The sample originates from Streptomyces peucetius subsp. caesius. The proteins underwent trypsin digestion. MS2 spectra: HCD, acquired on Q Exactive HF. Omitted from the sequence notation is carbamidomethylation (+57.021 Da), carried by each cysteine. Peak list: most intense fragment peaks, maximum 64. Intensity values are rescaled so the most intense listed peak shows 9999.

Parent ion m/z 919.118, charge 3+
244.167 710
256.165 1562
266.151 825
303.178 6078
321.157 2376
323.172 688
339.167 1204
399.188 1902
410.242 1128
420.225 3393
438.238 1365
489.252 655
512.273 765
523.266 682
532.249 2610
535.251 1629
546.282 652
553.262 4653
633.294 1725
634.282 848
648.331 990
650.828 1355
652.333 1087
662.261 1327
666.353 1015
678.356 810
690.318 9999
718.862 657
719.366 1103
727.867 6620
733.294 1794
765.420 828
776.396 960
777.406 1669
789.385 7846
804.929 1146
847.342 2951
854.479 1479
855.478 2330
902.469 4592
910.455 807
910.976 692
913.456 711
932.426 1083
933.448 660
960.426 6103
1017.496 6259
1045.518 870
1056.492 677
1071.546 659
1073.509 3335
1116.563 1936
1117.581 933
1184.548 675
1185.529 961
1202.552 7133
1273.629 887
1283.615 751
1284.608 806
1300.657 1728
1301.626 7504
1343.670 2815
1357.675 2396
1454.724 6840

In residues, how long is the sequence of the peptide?
It contains 27 residues.

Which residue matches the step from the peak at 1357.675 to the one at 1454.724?
Gap of 97.049 observed, consistent with residue mass 97.053 for proline (P).

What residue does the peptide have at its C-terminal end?
Arginine, symbol R.

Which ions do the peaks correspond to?
303.178 (y3+) | 339.167 (int(PGPS)) | 399.188 (int(PSVD)) | 438.238 (int(PGPSV)) | 512.273 (int(PSVDI)) | 532.249 (y6+) | 553.262 (int(PGPSVD)) | 633.294 (y7+) | 650.828 (y14++) | 662.261 (b5+) | 690.318 (y8+) | 718.862 (y16-H2O++) | 719.366 (y16-H2O++ isotope) | 727.867 (y16++) | 733.294 (b6+) | 777.406 (y17++) | 789.385 (y9+) | 847.342 (b7+) | 902.469 (y10+) | 932.426 (a8+) | 960.426 (b8+) | 1017.496 (y11+) | 1045.518 (a9+) | 1056.492 (b9-NH3+) | 1073.509 (b9+) | 1116.563 (y12+) | 1184.548 (b10-H2O+) | 1185.529 (b10-NH3+) | 1202.552 (b10+) | 1273.629 (a11+) | 1283.615 (b11-H2O+) | 1284.608 (b11-H2O+ isotope) | 1300.657 (y14+) | 1301.626 (b11+) | 1357.675 (y15+) | 1454.724 (y16+)

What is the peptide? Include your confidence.
TMYEHANLIEVPGPSVDIVGTGGDGAR
Assignment confidence: 99%
Alternative assignments: none in contention